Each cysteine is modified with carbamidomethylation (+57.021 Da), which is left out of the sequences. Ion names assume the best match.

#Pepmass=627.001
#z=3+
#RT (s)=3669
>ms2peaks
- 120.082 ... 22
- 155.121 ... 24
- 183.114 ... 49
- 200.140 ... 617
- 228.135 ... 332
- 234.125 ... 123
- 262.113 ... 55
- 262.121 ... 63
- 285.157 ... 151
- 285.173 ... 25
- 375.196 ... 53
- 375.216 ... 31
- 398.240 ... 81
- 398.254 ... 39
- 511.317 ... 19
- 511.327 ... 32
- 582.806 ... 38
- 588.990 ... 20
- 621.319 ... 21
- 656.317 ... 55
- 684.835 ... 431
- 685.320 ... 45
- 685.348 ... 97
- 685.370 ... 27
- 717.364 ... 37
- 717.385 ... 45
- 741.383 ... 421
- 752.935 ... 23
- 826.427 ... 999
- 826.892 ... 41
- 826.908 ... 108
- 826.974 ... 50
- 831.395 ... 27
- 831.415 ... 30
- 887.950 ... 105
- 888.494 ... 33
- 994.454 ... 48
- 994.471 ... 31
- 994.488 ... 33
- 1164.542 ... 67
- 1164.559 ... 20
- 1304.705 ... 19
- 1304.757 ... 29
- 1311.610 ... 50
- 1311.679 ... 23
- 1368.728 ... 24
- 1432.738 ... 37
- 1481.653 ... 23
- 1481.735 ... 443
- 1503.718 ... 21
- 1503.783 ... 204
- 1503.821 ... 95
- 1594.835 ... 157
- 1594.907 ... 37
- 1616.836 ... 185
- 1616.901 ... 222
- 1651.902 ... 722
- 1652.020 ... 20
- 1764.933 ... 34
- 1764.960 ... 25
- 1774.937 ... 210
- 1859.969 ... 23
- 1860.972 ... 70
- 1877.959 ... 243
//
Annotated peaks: 120.08 imm. F, 200.14 a2, 228.14 b2, 262.12 int GFG, 285.16 b3, 398.24 b4, 511.33 b5, 621.32 precursor-NH3^3, 656.32 y11^2, 684.84 y12^2, 717.36 y6, 741.38 y13^2, 826.43 y15^2, 831.42 y7, 994.47 y8, 1164.56 y10, 1481.74 y13, 1594.84 y14, 1764.93 y16
Peptide: NLGLLGFGLYNGQDNKR (confident)
Modifications: none; Elemental formula: C83H131N25O25; Backbone bonds with an ion: 10 of 16; Precursor neutral mass: 1877.981 Da; Order taken from the database: G8-L9, G12-R17

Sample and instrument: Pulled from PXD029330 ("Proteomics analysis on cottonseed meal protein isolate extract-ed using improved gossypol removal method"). This one is from Gossypium hirsutum. The digesting enzyme was trypsin. The mass spectrometer used for acquisition was TripleTOF 6600.